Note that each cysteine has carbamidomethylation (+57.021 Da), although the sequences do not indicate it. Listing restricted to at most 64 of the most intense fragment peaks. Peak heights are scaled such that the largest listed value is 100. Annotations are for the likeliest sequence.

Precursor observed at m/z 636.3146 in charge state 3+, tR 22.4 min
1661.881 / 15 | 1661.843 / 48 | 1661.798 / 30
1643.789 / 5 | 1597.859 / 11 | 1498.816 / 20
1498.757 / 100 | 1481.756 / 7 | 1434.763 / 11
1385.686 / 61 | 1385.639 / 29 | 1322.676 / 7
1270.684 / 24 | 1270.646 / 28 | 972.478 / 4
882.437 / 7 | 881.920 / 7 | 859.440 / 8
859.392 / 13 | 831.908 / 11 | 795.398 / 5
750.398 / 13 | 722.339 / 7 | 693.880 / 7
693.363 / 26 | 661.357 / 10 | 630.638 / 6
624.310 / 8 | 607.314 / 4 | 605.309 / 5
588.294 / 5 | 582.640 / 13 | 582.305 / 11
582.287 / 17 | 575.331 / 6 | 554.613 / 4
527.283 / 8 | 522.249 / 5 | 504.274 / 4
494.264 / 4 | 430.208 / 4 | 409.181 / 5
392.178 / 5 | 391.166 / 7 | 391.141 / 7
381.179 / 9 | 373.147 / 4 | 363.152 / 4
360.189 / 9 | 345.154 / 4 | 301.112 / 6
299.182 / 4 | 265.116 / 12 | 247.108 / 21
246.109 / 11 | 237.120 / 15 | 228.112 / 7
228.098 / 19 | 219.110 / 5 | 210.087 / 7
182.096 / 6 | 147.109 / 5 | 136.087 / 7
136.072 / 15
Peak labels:
| m/z | ion |
|---|---|
| 147.109 | y1 +K |
| 504.274 | y4 +TQQ |
| 722.339 | y6 +M(+15.99)A |
| 859.392 | y7 +H |
| 430.208 | y7++ |
| 972.478 | y8 +I |
| 607.314 | y10++ +QL |
| 1270.646 | y11 +G |
| 1385.686 | y12 +D |
| 1498.757 | y13 +I |
| 1661.843 | y14 +Y |
| 554.613 | y14+++ |
| 881.920 | y15++ +T |
| 588.294 | y15+++ |
| 246.109 | b3 +GST |
| 522.249 | b5 +YI |
| 1434.763 | y13-CH4SO |
| 1481.756 | y13-NH3 |
| 1643.789 | y14-H2O |
| 228.098 | b3-H2O |
| 391.166 | b4-H2O |
| 1385.639 | b13-H2O |
| 630.638 | p-NH3+++ |
| 237.120 | internal-TY-CO |
| 247.108 | internal-TY-H2O |
| 265.116 | internal-TY |
| 301.112 | internal-DGQ |
| 392.178 | internal-YID |
| 136.072 | imm(Y) |
Potential peptides: {"GSTYIDGQLIHM(+15.99)ATQQK": "firm, 99%"}
Theoretical neutral mass: 1905.9255 Da
Intensity explained: 58%
Measured neutral mass: 1905.922 Da
Order not shown by the fragments: G1-S2, Q8-L9, M12-A13, T14-Q16

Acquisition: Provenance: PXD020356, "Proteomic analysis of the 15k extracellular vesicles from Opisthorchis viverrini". The biological material was derived from Opisthorchis viverrini. Experimental condition: material: extracellular vesicles pelleting at 15,000 g (microvesicles); extract: EV cargo (luminal) proteins. The sample was digested using trypsin. The mass spectrometer used for acquisition was TripleTOF 6600.